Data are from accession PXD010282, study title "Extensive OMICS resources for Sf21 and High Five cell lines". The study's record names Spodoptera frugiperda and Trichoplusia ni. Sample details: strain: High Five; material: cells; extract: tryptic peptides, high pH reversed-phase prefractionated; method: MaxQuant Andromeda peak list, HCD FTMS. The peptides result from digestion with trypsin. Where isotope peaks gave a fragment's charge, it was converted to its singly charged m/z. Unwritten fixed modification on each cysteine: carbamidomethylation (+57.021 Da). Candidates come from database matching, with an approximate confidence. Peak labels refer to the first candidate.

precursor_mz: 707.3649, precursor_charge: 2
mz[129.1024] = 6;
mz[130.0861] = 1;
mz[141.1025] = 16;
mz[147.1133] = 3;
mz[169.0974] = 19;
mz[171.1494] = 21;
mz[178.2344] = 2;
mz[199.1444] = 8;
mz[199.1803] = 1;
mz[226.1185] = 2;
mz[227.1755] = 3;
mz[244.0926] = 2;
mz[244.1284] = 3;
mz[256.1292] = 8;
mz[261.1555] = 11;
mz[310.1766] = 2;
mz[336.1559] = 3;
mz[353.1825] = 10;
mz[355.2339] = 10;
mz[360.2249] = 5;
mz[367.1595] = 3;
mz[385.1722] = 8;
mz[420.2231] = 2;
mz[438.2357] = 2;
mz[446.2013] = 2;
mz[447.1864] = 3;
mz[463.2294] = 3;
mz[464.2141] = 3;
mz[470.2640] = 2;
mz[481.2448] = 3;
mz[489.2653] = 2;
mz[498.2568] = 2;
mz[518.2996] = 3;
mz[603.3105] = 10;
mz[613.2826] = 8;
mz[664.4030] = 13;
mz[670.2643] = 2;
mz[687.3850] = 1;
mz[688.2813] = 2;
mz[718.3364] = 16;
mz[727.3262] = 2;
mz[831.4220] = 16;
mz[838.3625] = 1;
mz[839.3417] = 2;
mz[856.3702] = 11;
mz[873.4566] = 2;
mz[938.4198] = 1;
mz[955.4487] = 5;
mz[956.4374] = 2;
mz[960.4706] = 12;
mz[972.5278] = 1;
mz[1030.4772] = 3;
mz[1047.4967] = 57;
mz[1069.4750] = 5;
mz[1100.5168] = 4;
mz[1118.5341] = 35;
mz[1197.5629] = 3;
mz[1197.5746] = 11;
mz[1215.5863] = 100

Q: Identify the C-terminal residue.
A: Lysine, symbol K.

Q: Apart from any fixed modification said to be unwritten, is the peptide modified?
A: No, none to report.

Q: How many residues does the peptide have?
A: It has 13 residues.

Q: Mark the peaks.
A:
147.1133: y1
261.1555: y2
360.2249: y3
489.2653: y4
603.3105: y5
718.3364: y6
831.4220: y7
960.4706: y8
1047.4967: y9
1118.5341: y10
1215.5863: y11
199.1444: b2
129.1024: y1-H2O
130.0861: y1-NH3
244.1284: y2-NH3
1030.4772: y9-NH3
1100.5168: y10-H2O
1197.5746: y11-H2O
171.1494: a2
141.1025: int(PA-CO)
169.0974: int(PA)
244.0926: int(NE)
256.1292: int(PAS)
385.1722: int(PASE)
498.2568: int(PASEL)
613.2826: int(PASELD)

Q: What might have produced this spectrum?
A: VVPASELDNEVNK [secure, 99%]

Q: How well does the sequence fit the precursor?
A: That is an error of +0.4 ppm, since the calculated m/z is 707.3646.

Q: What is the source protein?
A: Enoyl-CoA hydratase domain-containing protein 3, mitochondrial (LOC113493079, A0A7E5VEH5, Trichoplusia ni), residues 200 to 212.

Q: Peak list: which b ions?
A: b2.